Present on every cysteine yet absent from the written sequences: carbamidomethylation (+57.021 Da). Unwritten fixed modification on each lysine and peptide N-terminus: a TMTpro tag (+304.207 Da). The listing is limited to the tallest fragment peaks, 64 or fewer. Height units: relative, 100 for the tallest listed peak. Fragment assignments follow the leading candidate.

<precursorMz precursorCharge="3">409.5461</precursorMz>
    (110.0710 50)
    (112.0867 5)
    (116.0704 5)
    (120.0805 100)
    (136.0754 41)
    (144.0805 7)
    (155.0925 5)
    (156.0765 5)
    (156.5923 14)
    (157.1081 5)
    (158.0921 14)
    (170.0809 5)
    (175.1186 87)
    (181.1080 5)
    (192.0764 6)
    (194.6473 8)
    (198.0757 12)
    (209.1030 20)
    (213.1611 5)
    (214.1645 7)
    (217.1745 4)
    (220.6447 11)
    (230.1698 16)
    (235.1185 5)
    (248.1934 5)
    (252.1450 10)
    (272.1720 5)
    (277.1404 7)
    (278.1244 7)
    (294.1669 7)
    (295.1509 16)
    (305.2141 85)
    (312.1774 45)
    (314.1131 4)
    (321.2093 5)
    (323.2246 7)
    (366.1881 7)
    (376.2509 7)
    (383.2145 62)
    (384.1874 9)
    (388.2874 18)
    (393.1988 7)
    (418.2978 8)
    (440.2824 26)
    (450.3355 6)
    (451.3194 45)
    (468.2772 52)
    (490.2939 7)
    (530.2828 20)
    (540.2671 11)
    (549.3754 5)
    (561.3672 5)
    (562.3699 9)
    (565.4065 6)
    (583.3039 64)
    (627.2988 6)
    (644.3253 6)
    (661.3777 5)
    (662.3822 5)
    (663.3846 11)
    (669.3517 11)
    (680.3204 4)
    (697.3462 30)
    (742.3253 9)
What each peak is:
175.1186: y1 +R
312.1774: y2 +H
156.5923: y2^2
383.2145: y3 +A
530.2828: y4 +F
644.3253: y5 +N
468.2772: b1 +Y
583.3039: b2 +D
697.3462: b3 +N
157.1081: y1-H2O
158.0921: y1-NH3
294.1669: y2-H2O
295.1509: y2-NH3
366.1881: y3-NH3
627.2988: y5-NH3
742.3253: y6-NH3
680.3204: b3-NH3
440.2824: a1
669.3517: a3
181.1080: AH-CO internal
209.1030: AH internal
110.0710: imm(H)
112.0867: imm(R-NH3)
120.0805: imm(F)
136.0754: imm(Y)
305.2141: tag ion
Suggested sequence: YDNFAHR (near certain)
Chemical formula: C49[13C]7H80N14[15N]2O15
Calculated mass: 1225.6165 Da
Mass error: +0.0 ppm
Matched intensity: 71%
Bonds covered: 6 of 6
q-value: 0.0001
Precursor neutral mass: 1225.616 Da
Residues whose order the peaks leave open: none

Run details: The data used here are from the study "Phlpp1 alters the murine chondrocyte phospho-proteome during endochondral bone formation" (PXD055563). Organism: Mus musculus. Proteins were digested with trypsin. The instrument in this experiment was Orbitrap Fusion Lumos.